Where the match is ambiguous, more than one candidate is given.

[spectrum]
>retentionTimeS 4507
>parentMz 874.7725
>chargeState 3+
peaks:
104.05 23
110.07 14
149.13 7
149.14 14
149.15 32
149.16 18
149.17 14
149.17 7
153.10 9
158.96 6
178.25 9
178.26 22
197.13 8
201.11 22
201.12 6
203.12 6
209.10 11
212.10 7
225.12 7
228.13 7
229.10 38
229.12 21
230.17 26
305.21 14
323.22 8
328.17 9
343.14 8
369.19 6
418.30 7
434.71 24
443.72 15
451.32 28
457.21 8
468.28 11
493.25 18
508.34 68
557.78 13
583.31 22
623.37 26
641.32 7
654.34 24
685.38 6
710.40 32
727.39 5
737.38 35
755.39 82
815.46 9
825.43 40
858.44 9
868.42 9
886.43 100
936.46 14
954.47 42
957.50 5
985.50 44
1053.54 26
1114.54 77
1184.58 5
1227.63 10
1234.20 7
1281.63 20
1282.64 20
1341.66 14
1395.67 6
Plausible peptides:
* (+304.21)-YDATMVEINPMVEDSDGK(+304.21) (confidence 0.99)
Elemental formula: C100[13C]14H182N22[15N]4O39S2 | Mass error: +4.1 ppm | Source protein: Succinate--CoA ligase [ADP-forming] subunit beta, mitochondrial (Sucla2, Q9Z2I9) | Location: 250-267 | Measured neutral mass: 2621.296 Da | Residues the ladder does not order: none
Marked peaks: 451.32 (y1+), 508.34 (y2+), 623.37 (y3+), 710.40 (y4+), 825.43 (y5+), 954.47 (y6+), 1053.54 (y7+), 1184.58 (y8+), 1281.63 (y9+), 641.32 (y9++), 1395.67 (y10+), 468.28 (b1+), 583.31 (b2+), 654.34 (b3+), 755.39 (b4+), 886.43 (b5+), 985.50 (b6+), 1114.54 (b7+), 1227.63 (b8+), 1341.66 (b9+), 936.46 (y6-H2O+), 737.38 (b4-H2O+), 868.42 (b5-H2O+), 727.39 (a4+), 858.44 (a5+), 957.50 (a6+), 201.11 (internal PM-CO), 201.12 (internal VE-CO), 212.10 (internal NP), 228.13 (internal IN), 229.10 (internal PM), 229.12 (internal VE), 328.17 (internal PMV), 343.14 (internal NPM), 457.21 (internal PMVE), 104.05 (imm(M)), 305.21 (whole tag), 1282.64 (y9+ isotope)

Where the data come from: Sample: Mus musculus. Sample details: material: heart. Digestion was done with trypsin. Instrument and fragmentation method: Orbitrap Fusion Lumos, HCD.